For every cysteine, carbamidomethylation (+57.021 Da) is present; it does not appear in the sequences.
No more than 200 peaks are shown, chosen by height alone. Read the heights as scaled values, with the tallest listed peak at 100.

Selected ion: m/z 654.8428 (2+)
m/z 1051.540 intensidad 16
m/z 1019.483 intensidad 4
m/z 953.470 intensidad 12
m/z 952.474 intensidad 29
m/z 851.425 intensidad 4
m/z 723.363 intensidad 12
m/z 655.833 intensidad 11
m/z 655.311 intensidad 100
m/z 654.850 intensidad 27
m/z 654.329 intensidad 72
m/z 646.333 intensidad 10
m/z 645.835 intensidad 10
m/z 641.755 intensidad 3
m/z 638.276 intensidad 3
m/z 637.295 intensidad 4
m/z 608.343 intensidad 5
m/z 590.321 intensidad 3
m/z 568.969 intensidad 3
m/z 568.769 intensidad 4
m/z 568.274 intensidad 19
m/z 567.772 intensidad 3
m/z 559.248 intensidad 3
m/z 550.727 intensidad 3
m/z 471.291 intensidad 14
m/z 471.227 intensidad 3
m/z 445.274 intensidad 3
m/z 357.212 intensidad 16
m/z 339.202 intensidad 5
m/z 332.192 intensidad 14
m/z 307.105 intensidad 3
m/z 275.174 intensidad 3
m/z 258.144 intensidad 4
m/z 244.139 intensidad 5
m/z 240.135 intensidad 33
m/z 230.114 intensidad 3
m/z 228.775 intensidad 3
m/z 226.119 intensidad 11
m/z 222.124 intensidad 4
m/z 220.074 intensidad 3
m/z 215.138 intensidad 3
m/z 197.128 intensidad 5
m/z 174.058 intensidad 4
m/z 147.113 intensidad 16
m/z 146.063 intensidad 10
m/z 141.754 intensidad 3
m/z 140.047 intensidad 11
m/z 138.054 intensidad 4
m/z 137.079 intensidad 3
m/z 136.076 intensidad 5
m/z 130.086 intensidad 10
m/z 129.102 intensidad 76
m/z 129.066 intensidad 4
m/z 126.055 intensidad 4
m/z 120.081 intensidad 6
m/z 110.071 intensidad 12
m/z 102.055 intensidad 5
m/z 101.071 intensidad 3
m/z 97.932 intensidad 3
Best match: EKVTQDYLGGAK
Reliability: 0.99
Other contenders: none found
Error: -0.8 ppm
Matched intensity: 45%
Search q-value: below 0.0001
Organism: Nematostella vectensis
Fragment ions:
101.071  Imm-Q
102.055  a1
129.066  internal-GA
129.102  y1-H2O
130.086  y1-NH3
136.076  Imm-Y
147.113  y1
230.114  internal-TQ
240.135  b2-H2O
258.144  b2
275.174  y3
332.192  y4
339.202  b3-H2O
357.212  b3
445.274  y5
590.321  y11²⁺
608.343  y6
645.835  p-H2O²⁺
646.333  p-NH3²⁺
723.363  y7
851.425  y8
952.474  y9
953.470  y9 13C
1051.540  y10

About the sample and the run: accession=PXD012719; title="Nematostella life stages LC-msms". This sample is of Nematostella vectensis origin. Digestion of the proteins employed trypsin. Spectra from Q Exactive, fragmentation method HCD.